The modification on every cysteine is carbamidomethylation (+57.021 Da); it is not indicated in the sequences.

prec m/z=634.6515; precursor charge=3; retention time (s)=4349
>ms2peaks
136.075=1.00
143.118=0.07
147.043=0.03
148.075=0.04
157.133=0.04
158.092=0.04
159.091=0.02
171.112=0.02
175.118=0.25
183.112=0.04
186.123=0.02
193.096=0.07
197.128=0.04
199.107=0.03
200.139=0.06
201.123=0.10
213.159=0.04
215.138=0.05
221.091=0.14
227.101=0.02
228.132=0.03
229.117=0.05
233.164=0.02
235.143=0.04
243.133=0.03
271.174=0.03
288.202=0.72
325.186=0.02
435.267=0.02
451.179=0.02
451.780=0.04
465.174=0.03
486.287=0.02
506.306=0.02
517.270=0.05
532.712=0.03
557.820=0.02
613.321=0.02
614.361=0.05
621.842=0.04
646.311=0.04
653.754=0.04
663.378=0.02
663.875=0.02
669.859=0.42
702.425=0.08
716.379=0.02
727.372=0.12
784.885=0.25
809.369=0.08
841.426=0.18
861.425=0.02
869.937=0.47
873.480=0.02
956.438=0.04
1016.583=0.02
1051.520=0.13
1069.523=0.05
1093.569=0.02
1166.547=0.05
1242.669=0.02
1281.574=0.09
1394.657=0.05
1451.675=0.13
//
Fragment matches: 136.08 imm(Y) | 143.12 internal GI-CO | 158.09 y1-NH3 | 171.11 internal GI | 175.12 y1 | 193.10 a2 | 201.12 internal ID-CO | 221.09 b2 | 229.12 internal ID | 271.17 y2-NH3 | 288.20 y2 | 517.27 y4 | 613.32 y9(2+) | 646.31 y5 | 669.86 y10(2+) | 727.37 y11(2+) | 784.89 y12(2+) | 809.37 y6 | 841.43 y13(2+) | 861.43 y14-NH3(2+) | 869.94 y14(2+) | 956.44 y7 | 1051.52 y8-H2O | 1069.52 y8 | 1093.57 b9
Rank 1: YGIDDLRLFYENDLR
Estimated probability: 99%
Alternative assignments: none close
PTMs: none; Chemical formula: C86H128N22O27; Theoretical neutral mass: 1900.9319 Da; Error: +0.4 ppm; Intensity explained: 76%; Backbone bonds with an ion: 13 of 14; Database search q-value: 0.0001; Precursor neutral mass: 1900.933 Da; Stretches of unproven order: N12-D13

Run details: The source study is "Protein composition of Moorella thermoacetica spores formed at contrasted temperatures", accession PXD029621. Biological source: Moorella thermoacetica ATCC 39073. Experimental condition: strain: ATCC 39073; material: spores; treatment: sporulation at 55 °C; medium: meat liver agar; extract: total spore protein extract. enzyme=trypsin. For these measurements the instrument was Exactive Plus and fragmentation was done by HCD.